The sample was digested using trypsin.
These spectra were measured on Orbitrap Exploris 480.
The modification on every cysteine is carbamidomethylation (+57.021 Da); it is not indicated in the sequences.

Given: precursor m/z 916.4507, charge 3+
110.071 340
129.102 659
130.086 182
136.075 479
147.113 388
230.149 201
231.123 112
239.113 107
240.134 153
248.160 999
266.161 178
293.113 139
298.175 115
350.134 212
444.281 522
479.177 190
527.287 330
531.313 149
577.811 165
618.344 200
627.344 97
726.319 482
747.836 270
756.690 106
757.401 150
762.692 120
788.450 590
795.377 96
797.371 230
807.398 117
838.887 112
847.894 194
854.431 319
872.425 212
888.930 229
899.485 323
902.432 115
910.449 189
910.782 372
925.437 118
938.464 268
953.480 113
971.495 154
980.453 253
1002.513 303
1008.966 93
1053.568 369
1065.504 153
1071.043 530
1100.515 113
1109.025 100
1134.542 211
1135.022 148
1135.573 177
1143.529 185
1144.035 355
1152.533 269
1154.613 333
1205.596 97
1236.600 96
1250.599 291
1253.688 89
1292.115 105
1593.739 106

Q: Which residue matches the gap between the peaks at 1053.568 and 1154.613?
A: The gap comes to 101.045. The residue that fits is threonine (T), residue mass 101.048.

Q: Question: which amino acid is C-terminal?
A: Lysine, i.e. K.

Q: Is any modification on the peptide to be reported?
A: No modification to report.

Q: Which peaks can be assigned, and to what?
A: 147.113 = y1 +K, 248.160 = y2 +T, 444.281 = y4 +PV, 531.313 = y5 +S, 266.161 = y5^2+, 618.344 = y6 +S, 788.450 = y8 +GL, 1053.568 = y10 +HQ, 527.287 = y10^2+, 1154.613 = y11 +T, 577.811 = y11^2+, 1253.688 = y12 +V, 627.344 = y12^2+, 807.398 = y15^2+ +ACE, 888.930 = y16^2+ +Y, 938.464 = y17^2+ +V, 1002.513 = y18^2+ +K, 1071.043 = y19^2+ +H, 854.431 = y22^3+ +YEK, 350.134 = b3 +ADY, 479.177 = b4 +E, 872.425 = b7 +KHK, 971.495 = b8 +V, 1205.596 = b10 +YA, 747.836 = b12^2+ +CE, 1593.739 = b13 +V, 797.371 = b13^2+, 847.894 = b14^2+ +T, 980.453 = b16^2+ +HQ, 1008.966 = b17^2+ +G, 1065.504 = b18^2+ +L, 1109.025 = b19^2+ +S, 1152.533 = b20^2+ +S, 1250.599 = b22^2+ +PV, 129.102 = y1-H2O, 130.086 = y1-NH3, 230.149 = y2-H2O, 899.485 = y9-NH3, 726.319 = b6-H2O, 953.480 = b8-H2O, 838.887 = b14-H2O^2+, 1100.515 = b19-NH3^2+, 1143.529 = b20-H2O^2+, 1292.115 = b23-H2O^2+, 910.449 = precursor-H2O^3+, 910.782 = precursor-NH3^3+, 239.113 = int TH, 293.113 = int YE, 298.175 = int PVT, 110.071 = Imm-H, 136.075 = Imm-Y, 1144.035 = b20-H2O^2+ isotope

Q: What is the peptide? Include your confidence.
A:
1. ADYEKHKVYACEVTHQGLSSPVTK, probability 0.99